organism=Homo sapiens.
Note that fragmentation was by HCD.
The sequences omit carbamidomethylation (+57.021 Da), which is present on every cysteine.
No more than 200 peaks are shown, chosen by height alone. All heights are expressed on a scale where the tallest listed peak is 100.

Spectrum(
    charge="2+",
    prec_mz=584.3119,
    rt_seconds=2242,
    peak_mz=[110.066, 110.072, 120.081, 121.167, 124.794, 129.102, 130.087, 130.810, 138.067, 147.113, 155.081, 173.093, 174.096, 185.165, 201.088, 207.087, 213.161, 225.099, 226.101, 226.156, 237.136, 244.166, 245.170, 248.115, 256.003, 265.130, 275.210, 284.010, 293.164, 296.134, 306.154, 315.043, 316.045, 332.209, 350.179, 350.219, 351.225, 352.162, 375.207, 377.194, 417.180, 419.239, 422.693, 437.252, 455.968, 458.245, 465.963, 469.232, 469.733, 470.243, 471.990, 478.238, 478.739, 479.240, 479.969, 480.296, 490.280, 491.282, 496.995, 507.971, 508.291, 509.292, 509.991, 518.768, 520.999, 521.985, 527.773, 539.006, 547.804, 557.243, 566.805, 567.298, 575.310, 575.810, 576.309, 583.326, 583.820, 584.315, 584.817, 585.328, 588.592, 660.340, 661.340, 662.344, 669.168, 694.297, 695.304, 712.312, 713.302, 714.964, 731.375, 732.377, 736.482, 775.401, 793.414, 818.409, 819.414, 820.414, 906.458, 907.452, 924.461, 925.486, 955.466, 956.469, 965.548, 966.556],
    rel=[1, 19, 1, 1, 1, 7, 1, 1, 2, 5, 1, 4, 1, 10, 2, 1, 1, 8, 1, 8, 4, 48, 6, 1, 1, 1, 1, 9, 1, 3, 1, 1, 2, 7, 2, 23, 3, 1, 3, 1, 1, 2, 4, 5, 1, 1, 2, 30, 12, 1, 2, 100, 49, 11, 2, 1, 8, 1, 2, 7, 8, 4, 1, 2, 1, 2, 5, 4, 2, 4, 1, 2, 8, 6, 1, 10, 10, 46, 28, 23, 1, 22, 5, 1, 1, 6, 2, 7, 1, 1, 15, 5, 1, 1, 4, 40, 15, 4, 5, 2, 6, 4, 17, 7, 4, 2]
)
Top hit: LVHSAPSTMPK
Chance of being right: 90%
Next best: none in contention
Molecular formula: C51H86N14O15S
Theoretical neutral mass: 1166.6118 Da
Intensity explained: 80%
Order taken from the database: P6-T8
Peaks accounted for: 147.113 (y1); 244.166 (y2); 375.207 (y3); 660.340 (y6); 731.375 (y7); 818.409 (y8); 955.466 (y9); 478.238 (y9^2); 527.773 (y10^2); 213.161 (b2); 350.219 (b3); 437.252 (b4); 508.291 (b5); 924.461 (b9); 129.102 (y1-18); 130.087 (y1-17); 226.156 (y2-18); 458.245 (y4-18); 469.232 (y9-18^2); 518.768 (y10-18^2); 332.209 (b3-18); 419.239 (b4-18); 490.280 (b5-18); 906.458 (b9-18); 185.165 (a2); 480.296 (a5); 575.310 (p-18^2); 584.315 (p^2); 207.087 (HS-18 internal); 225.099 (HS internal); 237.136 (VH internal); 296.134 (HSA internal); 417.180 (PSTM internal); 110.072 (H immonium); 226.101 (HS internal iso1); 245.170 (y2 iso1); 351.225 (b3 iso1); 469.733 (y9-18^2 iso1); 478.739 (y9^2 iso1); 479.240 (y9^2 iso2); 491.282 (b5-18 iso1); 509.292 (b5 iso1); 575.810 (p-18^2 iso1); 576.309 (p-18^2 iso2); 584.817 (p^2 iso1); 661.340 (y6 iso1); 662.344 (y6 iso2); 732.377 (y7 iso1); 819.414 (y8 iso1); 820.414 (y8 iso2); 956.469 (y9 iso1)